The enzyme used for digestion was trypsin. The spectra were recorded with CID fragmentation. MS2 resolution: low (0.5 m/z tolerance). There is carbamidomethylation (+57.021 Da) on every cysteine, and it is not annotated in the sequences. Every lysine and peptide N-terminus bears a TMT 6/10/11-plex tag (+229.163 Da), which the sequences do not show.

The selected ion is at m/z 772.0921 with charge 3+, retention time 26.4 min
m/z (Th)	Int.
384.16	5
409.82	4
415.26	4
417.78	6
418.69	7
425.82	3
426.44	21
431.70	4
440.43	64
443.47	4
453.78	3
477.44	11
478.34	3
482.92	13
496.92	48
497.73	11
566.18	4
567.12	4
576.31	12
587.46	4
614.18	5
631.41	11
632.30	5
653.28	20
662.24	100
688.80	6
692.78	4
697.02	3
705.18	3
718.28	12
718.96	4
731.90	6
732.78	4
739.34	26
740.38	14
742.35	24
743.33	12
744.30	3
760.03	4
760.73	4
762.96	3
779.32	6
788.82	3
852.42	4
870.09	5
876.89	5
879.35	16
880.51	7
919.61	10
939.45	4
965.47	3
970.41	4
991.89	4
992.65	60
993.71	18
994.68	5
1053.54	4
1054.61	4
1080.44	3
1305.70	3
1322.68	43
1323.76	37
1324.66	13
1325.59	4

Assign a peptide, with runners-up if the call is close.
GGVGNQHIPGDNSIYVTK (99%)

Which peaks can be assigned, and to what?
{"415.26": "a3", "440.43": "b7++", "477.44": "y2", "478.34": "y2 13C", "496.92": "b8++", "576.31": "y3", "614.18": "b5", "631.41": "b11++", "653.28": "y10-NH3++ or y10-H2O++", "662.24": "y10++", "718.28": "y11++", "731.90": "b13++", "739.34": "y4", "740.38": "y4 13C", "742.35": "b6", "743.33": "b6 13C", "852.42": "y5", "870.09": "b15++", "879.35": "b7", "880.51": "b7 13C", "919.61": "b16++", "939.45": "y6", "992.65": "b8", "993.71": "b8 13C", "1053.54": "y7", "1322.68": "y10", "1323.76": "y10 13C"}

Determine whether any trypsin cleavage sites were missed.
None were missed.

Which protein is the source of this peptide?
Disks large homolog 2 (DLG2, Q15700), residues 209 to 226; the same sequence is also encoded elsewhere (other genes: 2).

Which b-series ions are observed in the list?
b5, b6, b7, b8, b11, b13, b15 and b16.

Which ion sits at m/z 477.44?
The peak at m/z 477.44 belongs to y2, i.e. the last 2 residues (TK), charge 1+.